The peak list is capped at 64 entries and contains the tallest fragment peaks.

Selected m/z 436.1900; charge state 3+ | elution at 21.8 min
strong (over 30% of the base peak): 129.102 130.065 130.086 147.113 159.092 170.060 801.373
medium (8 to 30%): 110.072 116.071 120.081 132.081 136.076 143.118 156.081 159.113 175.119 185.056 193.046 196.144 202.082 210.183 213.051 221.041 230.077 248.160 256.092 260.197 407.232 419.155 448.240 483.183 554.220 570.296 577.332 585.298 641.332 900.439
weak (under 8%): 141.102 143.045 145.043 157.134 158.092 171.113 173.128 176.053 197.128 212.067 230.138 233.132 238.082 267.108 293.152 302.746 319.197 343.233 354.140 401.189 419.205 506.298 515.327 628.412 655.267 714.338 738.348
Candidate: WC[Methylthio]AVSEHEATK 99%
Mods: methylthio (MMTS) blocking on C2
Chemical formula: C55H83N15O18S2
Precursor mass error: -0.0 ppm
Share of listed intensity explained: 37%
Backbone bonds with an ion: 8 of 10
From protein: Serotransferrin (TF, P02787)
Residues: 27-37
Protein's organism: Homo sapiens
Order taken from the database: W1-A3
Assignments: 147.113 = y1; 248.160 = y2; 319.197 = y3; 448.240 = y4; 585.298 = y5; 293.152 = y5²⁺; 714.338 = y6; 801.373 = y7; 401.189 = y7²⁺; 900.439 = y8; 129.102 = y1-H2O; 130.086 = y1-NH3; 116.071 = y2-NH3²⁺; 354.140 = int(SEH); 483.183 = int(SEHE); 110.072 = Imm-H; 159.092 = Imm-W

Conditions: Species in the dataset: Caenorhabditis elegans and Homo sapiens. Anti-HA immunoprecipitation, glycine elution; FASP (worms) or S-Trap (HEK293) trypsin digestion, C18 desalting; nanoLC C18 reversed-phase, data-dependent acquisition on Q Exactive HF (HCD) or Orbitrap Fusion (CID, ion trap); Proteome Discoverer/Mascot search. Conditions of this sample: strain: HEK293; material: cells; genotype: HA::AdipoR2 stable expression; extract: anti-HA immunoprecipitate; method: Q Exactive HF, HCD. The proteins were cleaved with trypsin. Dissociation method: HCD.